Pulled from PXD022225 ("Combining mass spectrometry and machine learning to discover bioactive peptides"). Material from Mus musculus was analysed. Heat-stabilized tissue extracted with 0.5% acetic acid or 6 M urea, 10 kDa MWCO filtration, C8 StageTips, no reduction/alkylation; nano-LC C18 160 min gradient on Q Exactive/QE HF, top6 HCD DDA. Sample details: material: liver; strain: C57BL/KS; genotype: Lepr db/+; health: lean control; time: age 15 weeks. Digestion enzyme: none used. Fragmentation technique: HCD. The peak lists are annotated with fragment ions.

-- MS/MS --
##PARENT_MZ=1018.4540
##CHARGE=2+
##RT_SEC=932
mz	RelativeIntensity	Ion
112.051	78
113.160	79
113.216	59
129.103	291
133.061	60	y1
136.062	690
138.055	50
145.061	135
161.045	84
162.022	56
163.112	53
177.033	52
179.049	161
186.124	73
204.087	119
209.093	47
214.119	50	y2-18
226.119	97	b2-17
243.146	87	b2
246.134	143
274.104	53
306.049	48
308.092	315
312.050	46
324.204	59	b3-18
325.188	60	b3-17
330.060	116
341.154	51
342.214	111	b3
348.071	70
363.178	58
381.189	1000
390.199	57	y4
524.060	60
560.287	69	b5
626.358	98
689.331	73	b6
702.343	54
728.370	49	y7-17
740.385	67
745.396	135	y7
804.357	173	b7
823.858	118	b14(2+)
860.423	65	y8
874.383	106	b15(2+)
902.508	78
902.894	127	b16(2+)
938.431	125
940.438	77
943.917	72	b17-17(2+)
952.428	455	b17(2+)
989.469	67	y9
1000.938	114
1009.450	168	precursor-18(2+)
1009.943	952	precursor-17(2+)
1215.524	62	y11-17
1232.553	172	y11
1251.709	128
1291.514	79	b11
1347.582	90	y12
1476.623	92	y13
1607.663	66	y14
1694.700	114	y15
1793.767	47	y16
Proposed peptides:
#1 KNVSMEDNEEDRAQTGVN	confident, 99%
PTMs: none; Molecular formula: C79H130N26O35S; Calculated mass: 2034.8913 Da; Explained intensity: 45%; Bond coverage: 13 of 17; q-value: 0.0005; Precursor neutral mass: 2034.893 Da; Order not shown by the fragments: K1-N2, N8-E9, R12-Q14